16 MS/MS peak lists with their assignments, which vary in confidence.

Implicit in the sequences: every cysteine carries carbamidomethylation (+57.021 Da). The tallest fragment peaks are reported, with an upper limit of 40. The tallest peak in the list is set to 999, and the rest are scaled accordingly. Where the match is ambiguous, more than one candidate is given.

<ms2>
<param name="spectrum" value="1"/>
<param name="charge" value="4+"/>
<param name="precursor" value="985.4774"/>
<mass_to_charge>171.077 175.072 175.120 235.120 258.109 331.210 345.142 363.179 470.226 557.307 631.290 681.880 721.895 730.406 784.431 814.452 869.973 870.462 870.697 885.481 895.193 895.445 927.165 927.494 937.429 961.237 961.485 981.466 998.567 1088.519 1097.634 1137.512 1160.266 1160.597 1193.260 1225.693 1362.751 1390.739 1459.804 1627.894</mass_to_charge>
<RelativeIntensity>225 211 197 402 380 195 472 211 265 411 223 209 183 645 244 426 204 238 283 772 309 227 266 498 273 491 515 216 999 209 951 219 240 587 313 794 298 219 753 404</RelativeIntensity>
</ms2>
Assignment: SSTS(+79.97)PCGTSKSPNREWEVLQPAPHQVITNLPEGVR - 0.30; SSTSPCGTSKS(+79.97)PNREWEVLQPAPHQVITNLPEGVR - 0.20; SST(+79.97)SPCGTSKSPNREWEVLQPAPHQVITNLPEGVR - 0.15; S(+79.97)STSPCGTSKSPNREWEVLQPAPHQVITNLPEGVR - 0.10
Localization is not certain.
Fragment matches for the leading candidate:
- 175.120: y1+
- 331.210: y3+
- 557.307: y5+
- 784.431: y7+
- 885.481: y8+
- 998.567: y9+
- 1097.634: y10+
- 1225.693: y11+
- 1362.751: y12+
- 681.880: y12++
- 1459.804: y13+
- 730.406: y13++
- 1627.894: y15+
- 814.452: y15++
- 927.165: y24+++
- 175.072: b2+
- 721.895: y13-NH3++
- 869.973: y16-NH3++
- 258.109: b3-H2O+
- 345.142: b4-H3PO4+
- 235.120: internal-PH
- 363.179: internal-PHQ
- 631.290: internal-PCGTSK
- 870.462: y16-NH3++ isotope
- 927.494: y24+++ isotope

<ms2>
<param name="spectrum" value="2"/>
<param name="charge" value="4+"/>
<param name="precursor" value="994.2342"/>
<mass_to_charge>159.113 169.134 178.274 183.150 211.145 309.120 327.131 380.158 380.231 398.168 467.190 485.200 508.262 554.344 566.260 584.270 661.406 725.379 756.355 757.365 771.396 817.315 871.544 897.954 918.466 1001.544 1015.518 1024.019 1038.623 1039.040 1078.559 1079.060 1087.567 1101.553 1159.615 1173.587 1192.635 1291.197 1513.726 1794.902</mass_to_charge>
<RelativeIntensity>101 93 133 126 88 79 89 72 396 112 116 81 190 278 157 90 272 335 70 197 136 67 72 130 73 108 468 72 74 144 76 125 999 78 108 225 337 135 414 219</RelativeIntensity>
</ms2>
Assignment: no reliable match

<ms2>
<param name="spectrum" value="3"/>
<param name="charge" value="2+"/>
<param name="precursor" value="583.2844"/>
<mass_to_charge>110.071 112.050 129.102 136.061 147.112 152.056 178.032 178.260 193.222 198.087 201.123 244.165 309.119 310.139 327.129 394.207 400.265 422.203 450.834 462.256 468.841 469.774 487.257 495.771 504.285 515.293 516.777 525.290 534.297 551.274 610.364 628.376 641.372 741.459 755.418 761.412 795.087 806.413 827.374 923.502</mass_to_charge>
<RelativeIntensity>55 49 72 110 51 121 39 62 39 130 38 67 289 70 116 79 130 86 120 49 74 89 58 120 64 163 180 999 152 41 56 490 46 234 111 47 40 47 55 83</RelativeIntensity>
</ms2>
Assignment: (+42.01)-SS(+79.97)QIIDRPK - 0.85; (+42.01)-S(+79.97)SQIIDRPK - 0.15
Localization is not certain.
Elemental formula: C46H81N14O19P
Explained intensity: 33%
Fragment matches for the leading candidate:
- 147.112: y1+
- 244.165: y2+
- 400.265: y3+
- 515.293: y4+
- 628.376: y5+
- 741.459: y6+
- 129.102: y1-H2O+
- 610.364: y5-H2O+
- 469.774: y8-H3PO4++
- 327.129: b3-H3PO4+
- 534.297: p-H3PO4++

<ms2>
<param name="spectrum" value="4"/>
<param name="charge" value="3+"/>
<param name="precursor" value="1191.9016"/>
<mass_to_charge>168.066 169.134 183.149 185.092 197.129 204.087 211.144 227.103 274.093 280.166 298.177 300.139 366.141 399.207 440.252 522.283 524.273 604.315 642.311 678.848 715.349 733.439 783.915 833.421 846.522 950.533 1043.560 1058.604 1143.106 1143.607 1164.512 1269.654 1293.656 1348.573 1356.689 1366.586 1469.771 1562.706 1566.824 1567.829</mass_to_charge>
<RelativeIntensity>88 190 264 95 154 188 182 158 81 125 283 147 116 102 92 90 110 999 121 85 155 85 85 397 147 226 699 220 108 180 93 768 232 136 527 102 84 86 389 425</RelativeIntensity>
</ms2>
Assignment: unassigned

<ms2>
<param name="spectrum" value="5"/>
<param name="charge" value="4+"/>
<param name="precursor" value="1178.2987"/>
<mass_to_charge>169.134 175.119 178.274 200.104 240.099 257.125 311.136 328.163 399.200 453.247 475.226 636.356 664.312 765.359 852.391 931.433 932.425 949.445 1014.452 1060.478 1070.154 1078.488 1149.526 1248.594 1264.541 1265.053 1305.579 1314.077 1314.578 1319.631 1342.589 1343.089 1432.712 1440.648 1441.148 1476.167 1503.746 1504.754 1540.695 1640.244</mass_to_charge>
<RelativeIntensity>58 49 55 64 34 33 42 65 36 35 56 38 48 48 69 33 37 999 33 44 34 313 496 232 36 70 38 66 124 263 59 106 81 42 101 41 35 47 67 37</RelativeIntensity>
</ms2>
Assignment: unassigned

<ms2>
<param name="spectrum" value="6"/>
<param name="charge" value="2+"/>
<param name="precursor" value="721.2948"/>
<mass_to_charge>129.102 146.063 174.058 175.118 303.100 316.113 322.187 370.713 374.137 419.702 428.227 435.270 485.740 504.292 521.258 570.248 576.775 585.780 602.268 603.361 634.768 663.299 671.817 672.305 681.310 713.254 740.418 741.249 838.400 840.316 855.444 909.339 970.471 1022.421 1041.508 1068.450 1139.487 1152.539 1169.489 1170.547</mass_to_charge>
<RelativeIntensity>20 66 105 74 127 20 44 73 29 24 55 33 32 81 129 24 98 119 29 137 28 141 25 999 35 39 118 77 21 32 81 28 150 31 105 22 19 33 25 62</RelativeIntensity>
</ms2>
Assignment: (+42.01)-MEADDHVS(+79.97)LFR - 0.99
Elemental formula: C58H89N16O23PS
Explained intensity: 90%
Fragment matches:
- 175.118: y1+
- 322.187: y2+
- 435.270: y3+
- 602.268: y4+
- 838.400: y6+
- 419.702: y6++
- 1068.450: y8+
- 1139.487: y9+
- 570.248: y9++
- 634.768: y10++
- 174.058: b1+
- 303.100: b2+
- 374.137: b3+
- 741.249: b6+
- 840.316: b7+
- 504.292: y4-H3PO4+
- 603.361: y5-H3PO4+
- 740.418: y6-H3PO4+
- 370.713: y6-H3PO4++
- 855.444: y7-H3PO4+
- 428.227: y7-H3PO4++
- 970.471: y8-H3PO4+
- 485.740: y8-H3PO4++
- 1041.508: y9-H3PO4+
- 521.258: y9-H3PO4++
- 1170.547: y10-H3PO4+
- 585.780: y10-H3PO4++
- 909.339: b8-H3PO4+
- 1022.421: b9-H3PO4+
- 1169.489: b10-H3PO4+
- 146.063: a1+
- 713.254: a6+
- 672.305: p-H3PO4++
- 316.113: internal-EAD

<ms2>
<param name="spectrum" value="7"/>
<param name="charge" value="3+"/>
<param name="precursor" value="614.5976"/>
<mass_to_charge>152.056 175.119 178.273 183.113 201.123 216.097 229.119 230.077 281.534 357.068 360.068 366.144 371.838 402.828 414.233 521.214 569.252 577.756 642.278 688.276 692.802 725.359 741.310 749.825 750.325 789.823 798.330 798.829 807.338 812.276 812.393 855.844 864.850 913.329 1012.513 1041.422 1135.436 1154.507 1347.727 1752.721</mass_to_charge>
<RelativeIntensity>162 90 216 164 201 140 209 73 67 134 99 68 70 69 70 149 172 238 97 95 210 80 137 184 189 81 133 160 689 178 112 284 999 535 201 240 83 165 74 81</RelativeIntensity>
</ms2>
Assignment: LDDNTELKTY(+79.97)FCSR - 0.99
Elemental formula: C75H117N20O30PS
Explained intensity: 75%
Fragment matches:
- 175.119: y1+
- 569.252: y4+
- 812.276: y5+
- 913.329: y6+
- 1041.422: y7+
- 521.214: y7++
- 1154.507: y8+
- 577.756: y8++
- 642.278: y9++
- 692.802: y10++
- 749.825: y11++
- 807.338: y12++
- 864.850: y13++
- 229.119: b2+
- 688.276: b6+
- 741.310: y11-NH3++
- 798.330: y12-H2O++
- 798.829: y12-NH3++
- 855.844: y13-H2O++
- 201.123: a2+
- 216.097: internal-NT
- 230.077: internal-DN
- 750.325: y11++ isotope

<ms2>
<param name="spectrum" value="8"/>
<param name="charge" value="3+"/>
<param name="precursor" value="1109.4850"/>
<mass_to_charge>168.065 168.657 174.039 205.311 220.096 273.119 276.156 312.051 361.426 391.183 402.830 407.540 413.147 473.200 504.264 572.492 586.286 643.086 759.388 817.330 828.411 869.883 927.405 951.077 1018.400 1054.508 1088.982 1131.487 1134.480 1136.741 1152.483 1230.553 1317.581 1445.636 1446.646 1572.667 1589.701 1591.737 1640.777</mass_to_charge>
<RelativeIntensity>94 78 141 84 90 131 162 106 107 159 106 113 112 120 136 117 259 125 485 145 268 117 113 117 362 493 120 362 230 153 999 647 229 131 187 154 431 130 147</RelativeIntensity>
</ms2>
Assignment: not identified

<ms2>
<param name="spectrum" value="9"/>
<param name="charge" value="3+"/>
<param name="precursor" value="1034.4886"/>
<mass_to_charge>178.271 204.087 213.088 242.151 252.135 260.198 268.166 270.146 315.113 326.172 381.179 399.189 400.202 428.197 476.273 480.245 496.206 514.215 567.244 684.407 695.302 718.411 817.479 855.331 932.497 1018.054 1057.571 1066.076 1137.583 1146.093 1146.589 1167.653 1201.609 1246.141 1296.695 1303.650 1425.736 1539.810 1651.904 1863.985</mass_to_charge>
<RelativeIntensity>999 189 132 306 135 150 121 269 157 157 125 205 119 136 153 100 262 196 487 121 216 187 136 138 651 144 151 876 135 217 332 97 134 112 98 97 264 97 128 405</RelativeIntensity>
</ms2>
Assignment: SS(+79.97)IEDAQCPGLPDLIEENHVVNKTDLK - 0.50; S(+79.97)SIEDAQCPGLPDLIEENHVVNKTDLK - 0.45
Localization is not certain.
Fragment matches for the leading candidate:
- 260.198: y2+
- 476.273: y4+
- 718.411: y6+
- 817.479: y7+
- 1167.653: y10+
- 1296.695: y11+
- 1425.736: y12+
- 1651.904: y14+
- 1863.985: y16+
- 932.497: y16++
- 1066.076: y19++
- 1146.093: y20++
- 1057.571: y19-NH3++
- 1137.583: y20-NH3++
- 1201.609: y21-NH3++
- 270.146: b3-H3PO4+
- 399.189: b4-H3PO4+
- 514.215: b5-H3PO4+
- 213.088: internal-PD
- 268.166: internal-PGL
- 315.113: internal-CPG
- 326.172: internal-LPD
- 428.197: internal-CPGL
- 480.245: internal-PGLPD
- 1146.589: y20++ isotope

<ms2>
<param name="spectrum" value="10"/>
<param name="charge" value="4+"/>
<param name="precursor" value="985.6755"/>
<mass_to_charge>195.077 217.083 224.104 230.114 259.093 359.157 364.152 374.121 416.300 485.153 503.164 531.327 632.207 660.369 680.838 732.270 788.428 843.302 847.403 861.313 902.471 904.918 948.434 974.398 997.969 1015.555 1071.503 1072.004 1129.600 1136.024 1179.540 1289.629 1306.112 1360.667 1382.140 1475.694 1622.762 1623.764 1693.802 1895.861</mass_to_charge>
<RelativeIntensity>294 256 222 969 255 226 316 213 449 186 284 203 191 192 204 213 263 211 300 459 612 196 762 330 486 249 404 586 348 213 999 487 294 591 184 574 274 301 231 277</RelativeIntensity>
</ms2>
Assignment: TQEDEEEISTS(+79.97)PGVSEFVSDAFDACNLNQEDLRK - 0.85; TQEDEEEIS(+79.97)TSPGVSEFVSDAFDACNLNQEDLRK - 0.05; TQEDEEEIST(+79.97)SPGVSEFVSDAFDACNLNQEDLRK - 0.05
Localization is not certain.
Elemental formula: C160H248N43O69PS
Explained intensity: 92%
Fragment matches for the leading candidate:
- 416.300: y3+
- 531.327: y4+
- 660.369: y5+
- 788.428: y6+
- 902.471: y7+
- 1015.555: y8+
- 1129.600: y9+
- 1289.629: y10+
- 1360.667: y11+
- 680.838: y11++
- 1475.694: y12+
- 1622.762: y13+
- 1693.802: y14+
- 847.403: y14++
- 904.918: y15++
- 1895.861: y16+
- 948.434: y16++
- 997.969: y17++
- 1071.503: y18++
- 1136.024: y19++
- 1179.540: y20++
- 1306.112: y23++
- 230.114: b2+
- 359.157: b3+
- 732.270: b6+
- 861.313: b7+
- 974.398: b8+
- 843.302: b7-H2O+
- 217.083: internal-SE
- 259.093: internal-EE
- 364.152: internal-SEF
- 374.121: internal-EDE
- 503.164: internal-EDEE
- 1072.004: y18++ isotope
- 1623.764: y13+ isotope

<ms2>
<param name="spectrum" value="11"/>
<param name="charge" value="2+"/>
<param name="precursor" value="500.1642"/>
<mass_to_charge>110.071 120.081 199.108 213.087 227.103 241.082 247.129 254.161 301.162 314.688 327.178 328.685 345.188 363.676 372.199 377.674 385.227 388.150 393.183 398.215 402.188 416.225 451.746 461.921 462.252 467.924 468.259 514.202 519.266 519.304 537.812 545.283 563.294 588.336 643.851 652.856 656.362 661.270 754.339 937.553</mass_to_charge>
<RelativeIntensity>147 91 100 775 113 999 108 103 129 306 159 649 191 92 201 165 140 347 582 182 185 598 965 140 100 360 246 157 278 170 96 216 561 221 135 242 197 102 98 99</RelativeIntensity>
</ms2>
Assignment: (+42.01)-S(+79.97)EFATS(+79.97)R - 0.85; (+42.01)-S(+79.97)EFAT(+79.97)SR - 0.10
Localization is not certain.
Elemental formula: C35H56N10O20P2
Explained intensity: 28%
Fragment matches for the leading candidate:
- 514.202: y4+
- 661.270: y5+
- 345.188: y3-H3PO4+
- 416.225: y4-H3PO4+
- 563.294: y5-H3PO4+
- 241.082: b2-H3PO4+
- 388.150: b3-H3PO4+
- 120.081: imm(F)

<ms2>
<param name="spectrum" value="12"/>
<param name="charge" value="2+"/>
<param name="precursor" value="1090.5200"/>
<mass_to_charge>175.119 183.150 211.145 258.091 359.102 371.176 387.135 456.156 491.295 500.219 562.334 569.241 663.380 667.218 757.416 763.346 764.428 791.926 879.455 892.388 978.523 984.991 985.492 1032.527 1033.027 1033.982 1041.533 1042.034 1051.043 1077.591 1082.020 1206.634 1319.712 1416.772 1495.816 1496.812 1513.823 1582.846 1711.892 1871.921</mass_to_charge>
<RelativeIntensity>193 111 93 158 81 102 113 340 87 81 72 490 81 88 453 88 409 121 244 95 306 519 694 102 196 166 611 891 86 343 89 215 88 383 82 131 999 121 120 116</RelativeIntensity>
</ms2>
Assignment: IPCES(+79.97)PPLEVVDTTASTKR - 0.99
Elemental formula: C89H151N24O35PS
Explained intensity: 90%
Fragment matches:
- 175.119: y1+
- 491.295: y4+
- 562.334: y5+
- 663.380: y6+
- 764.428: y7+
- 879.455: y8+
- 978.523: y9+
- 1077.591: y10+
- 1206.634: y11+
- 1319.712: y12+
- 1416.772: y13+
- 1513.823: y14+
- 757.416: y14++
- 1033.982: y18++
- 211.145: b2+
- 371.176: b3+
- 500.219: b4+
- 667.218: b5+
- 1495.816: y14-H2O+
- 1496.812: y14-NH3+
- 1582.846: y15-H3PO4+
- 791.926: y15-H3PO4++
- 1711.892: y16-H3PO4+
- 1871.921: y17-H3PO4+
- 984.991: y18-H3PO4++
- 569.241: b5-H3PO4+
- 763.346: b7-H3PO4+
- 183.150: a2+
- 1041.533: p-H3PO4++
- 258.091: internal-PC
- 387.135: internal-PCE
- 985.492: y18-H3PO4++ isotope
- 1042.034: p-H3PO4++ isotope

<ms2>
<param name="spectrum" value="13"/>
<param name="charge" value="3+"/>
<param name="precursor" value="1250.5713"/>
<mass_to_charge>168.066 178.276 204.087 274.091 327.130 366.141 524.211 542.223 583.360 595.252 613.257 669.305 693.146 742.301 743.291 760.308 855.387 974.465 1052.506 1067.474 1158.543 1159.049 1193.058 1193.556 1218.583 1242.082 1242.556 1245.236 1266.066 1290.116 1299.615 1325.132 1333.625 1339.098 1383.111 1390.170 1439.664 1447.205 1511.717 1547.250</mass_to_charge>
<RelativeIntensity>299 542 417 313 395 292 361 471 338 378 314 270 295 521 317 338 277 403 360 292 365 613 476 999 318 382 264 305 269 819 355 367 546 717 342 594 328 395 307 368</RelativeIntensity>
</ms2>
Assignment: unidentified

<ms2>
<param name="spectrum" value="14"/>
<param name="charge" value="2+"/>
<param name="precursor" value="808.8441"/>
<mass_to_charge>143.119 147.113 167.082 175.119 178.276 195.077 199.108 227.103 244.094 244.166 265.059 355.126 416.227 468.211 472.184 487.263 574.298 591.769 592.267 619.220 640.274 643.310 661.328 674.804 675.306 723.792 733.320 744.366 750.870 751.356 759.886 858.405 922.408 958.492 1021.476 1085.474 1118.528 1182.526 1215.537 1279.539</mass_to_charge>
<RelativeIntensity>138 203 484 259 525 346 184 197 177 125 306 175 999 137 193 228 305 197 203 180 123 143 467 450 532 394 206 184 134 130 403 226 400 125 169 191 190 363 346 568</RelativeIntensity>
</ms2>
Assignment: GLPS(+79.97)PYNM(+15.99)SSAPGSR - 0.99
Elemental formula: C64H102N19O26PS
Explained intensity: 55%
Fragment matches:
- 175.119: y1+
- 416.227: y4+
- 487.263: y5+
- 574.298: y6+
- 661.328: y7+
- 922.408: y9+
- 1085.474: y10+
- 1182.526: y11+
- 591.769: y11++
- 723.792: y13++
- 744.366: y8-CH4SO+
- 858.405: y9-CH4SO+
- 1021.476: y10-CH4SO+
- 1118.528: y11-CH4SO+
- 674.804: y13-H3PO4++
- 143.119: a2+
- 265.059: internal-PS(+79.97)
- 592.267: y11++ isotope
- 675.306: y13-H3PO4++ isotope

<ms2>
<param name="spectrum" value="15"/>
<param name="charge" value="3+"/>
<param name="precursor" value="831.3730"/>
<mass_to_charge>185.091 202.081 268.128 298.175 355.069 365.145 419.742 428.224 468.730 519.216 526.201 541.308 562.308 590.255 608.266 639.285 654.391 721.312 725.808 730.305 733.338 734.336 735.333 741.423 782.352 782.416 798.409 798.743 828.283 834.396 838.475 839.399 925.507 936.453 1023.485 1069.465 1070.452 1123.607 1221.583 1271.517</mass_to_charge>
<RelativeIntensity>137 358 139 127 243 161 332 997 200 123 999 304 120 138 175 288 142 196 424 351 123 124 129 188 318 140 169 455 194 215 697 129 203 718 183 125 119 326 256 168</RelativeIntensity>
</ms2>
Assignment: SNYTAASCLTSDPTSPSLLPSS(+79.97)R - 0.55; SNYTAASCLTSDPTSPSLLPS(+79.97)SR - 0.40
Localization is not certain.
Fragment matches for the leading candidate:
- 526.201: y4+
- 639.285: y5+
- 839.399: y7+
- 936.453: y8+
- 468.730: y8++
- 1023.485: y9+
- 1221.583: y11+
- 202.081: b2+
- 365.145: b3+
- 608.266: b6+
- 1069.465: b10+
- 1271.517: b12+
- 428.224: y4-H3PO4+
- 541.308: y5-H3PO4+
- 654.391: y6-H3PO4+
- 741.423: y7-H3PO4+
- 838.475: y8-H3PO4+
- 419.742: y8-H3PO4++
- 925.507: y9-H3PO4+
- 1123.607: y11-H3PO4+
- 562.308: y11-H3PO4++
- 519.216: b5-H2O+
- 590.255: b6-H2O+
- 185.091: internal-SP
- 298.175: internal-PSL
- 1070.452: b10+ isotope

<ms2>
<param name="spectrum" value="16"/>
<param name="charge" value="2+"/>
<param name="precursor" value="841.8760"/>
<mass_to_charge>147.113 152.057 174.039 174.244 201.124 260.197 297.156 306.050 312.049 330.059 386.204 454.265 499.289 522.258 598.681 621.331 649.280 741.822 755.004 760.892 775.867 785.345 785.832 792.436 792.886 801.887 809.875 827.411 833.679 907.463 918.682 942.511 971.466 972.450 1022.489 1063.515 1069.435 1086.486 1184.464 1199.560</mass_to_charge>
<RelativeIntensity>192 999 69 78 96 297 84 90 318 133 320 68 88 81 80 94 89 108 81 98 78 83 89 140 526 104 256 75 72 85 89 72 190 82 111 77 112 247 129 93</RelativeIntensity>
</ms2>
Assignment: ISNALDGSHS(+79.97)VM(+15.99)DLK - 0.75; ISNALDGS(+79.97)HSVM(+15.99)DLK - 0.25
Localization is not certain.
Fragment matches for the leading candidate:
- 147.113: y1+
- 260.197: y2+
- 522.258: y4+
- 621.331: y5+
- 1069.435: y9+
- 1184.464: y10+
- 649.280: y11++
- 741.822: y13++
- 785.345: y14++
- 201.124: b2+
- 386.204: b4+
- 499.289: b5+
- 827.411: y7-H3PO4+
- 971.466: y9-H3PO4+
- 1086.486: y10-H3PO4+
- 1199.560: y11-H3PO4+
- 297.156: b3-H2O+
- 1063.515: b11-H3PO4+
- 792.886: p-H3PO4++
- 809.875: p-CH4SO++

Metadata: Organisms in this study: Saccharomyces cerevisiae and Homo sapiens. Mass spectrometer used: Orbitrap Fusion Lumos.